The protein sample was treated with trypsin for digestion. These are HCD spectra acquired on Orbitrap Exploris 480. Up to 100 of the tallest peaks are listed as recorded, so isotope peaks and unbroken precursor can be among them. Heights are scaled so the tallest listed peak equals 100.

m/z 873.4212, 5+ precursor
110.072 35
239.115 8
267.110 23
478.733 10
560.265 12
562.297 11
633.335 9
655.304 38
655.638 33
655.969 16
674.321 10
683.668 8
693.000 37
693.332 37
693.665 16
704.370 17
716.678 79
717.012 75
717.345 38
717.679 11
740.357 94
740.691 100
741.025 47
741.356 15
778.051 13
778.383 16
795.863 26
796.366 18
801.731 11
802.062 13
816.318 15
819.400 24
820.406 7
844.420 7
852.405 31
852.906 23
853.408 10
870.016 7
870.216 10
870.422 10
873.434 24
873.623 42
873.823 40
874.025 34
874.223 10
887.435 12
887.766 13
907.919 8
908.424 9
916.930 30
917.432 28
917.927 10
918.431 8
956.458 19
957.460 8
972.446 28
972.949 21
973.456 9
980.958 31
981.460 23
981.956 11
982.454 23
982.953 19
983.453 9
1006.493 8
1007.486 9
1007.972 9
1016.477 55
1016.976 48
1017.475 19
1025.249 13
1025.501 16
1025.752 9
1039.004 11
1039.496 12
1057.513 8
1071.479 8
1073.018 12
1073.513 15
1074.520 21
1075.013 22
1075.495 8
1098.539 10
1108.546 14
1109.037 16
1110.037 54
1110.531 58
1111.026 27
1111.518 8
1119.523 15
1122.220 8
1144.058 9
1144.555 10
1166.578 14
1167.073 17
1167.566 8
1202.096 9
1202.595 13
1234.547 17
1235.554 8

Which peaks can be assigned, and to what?
562.30 y5, 633.34 y6, 704.37 y7, 819.40 y8, 956.46 y9, 478.73 y9(2+), 1119.52 y10, 560.27 y10(2+), 1234.55 y11, 674.32 y12(2+), 795.86 y14(2+), 852.41 y15(2+), 916.93 y16(2+), 980.96 y17(2+), 1016.48 y18(2+), 1073.02 y19(2+), 1108.55 y20(2+), 1144.06 y21(2+), 267.11 b2, 816.32 b7, 1071.48 b10, 982.45 b17(2+), 655.30 b17(3+), 1039.00 b18(2+), 693.00 b18(3+), 1074.52 b19(2+), 716.68 b19(3+), 1110.04 b20(2+), 740.36 b20(3+), 1166.58 b21(2+), 778.05 b21(3+), 1202.10 b22(2+), 801.73 b22(3+), 844.42 b23(3+), 887.44 b24(3+), 907.92 y16-18(2+), 972.45 y17-17(2+), 1007.97 y18-17(2+), 239.12 a2, 870.02 p-17(5+), 110.07 imm H, 655.64 b17(3+) M+1, 655.97 b17(3+) M+2, 693.33 b18(3+) M+1, 693.67 b18(3+) M+2, 717.01 b19(3+) M+1, 717.35 b19(3+) M+2, 717.68 b19(3+) M+3, 740.69 b20(3+) M+1, 741.03 b20(3+) M+2, 741.36 b20(3+) M+3, 778.38 b21(3+) M+1, 796.37 y14(2+) M+1, 802.06 b22(3+) M+1, 820.41 y8 M+1, 852.91 y15(2+) M+1, 853.41 y15(2+) M+2, 870.22 p-17(5+) M+1, 870.42 p-17(5+) M+2, 887.77 b24(3+) M+1, 908.42 y16-18(2+) M+1, 917.43 y16(2+) M+1, 917.93 y16(2+) M+2, 918.43 y16(2+) M+3, 957.46 y9 M+1, 972.95 y17-17(2+) M+1, 973.46 y17-17(2+) M+2, 981.46 y17(2+) M+1, 981.96 y17(2+) M+2, 982.95 b17(2+) M+1, 983.45 b17(2+) M+2, 1016.98 y18(2+) M+1, 1017.48 y18(2+) M+2, 1073.51 y19(2+) M+1, 1075.01 b19(2+) M+1, 1110.53 b20(2+) M+1, 1111.03 b20(2+) M+2, 1111.52 b20(2+) M+3, 1144.56 y21(2+) M+1, 1167.07 b21(2+) M+1, 1167.57 b21(2+) M+2, 1202.60 b22(2+) M+1, 1235.55 y11 M+1

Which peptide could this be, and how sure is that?
* HEAFESDLAAHQDRVEQIAAIAQELNELDYHDAASVNSR (0.99)

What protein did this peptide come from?
Actinin alpha 3 (actn3, H9GE13, Anolis carolinensis), residues 446 to 484; number of other genes with the same peptide: 1.

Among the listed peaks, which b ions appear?
b2, b7, b10, b17, b18, b19, b20, b21, b22, b23 and b24.

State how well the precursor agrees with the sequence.
The error is +3.6 ppm relative to the theoretical m/z of 873.4180.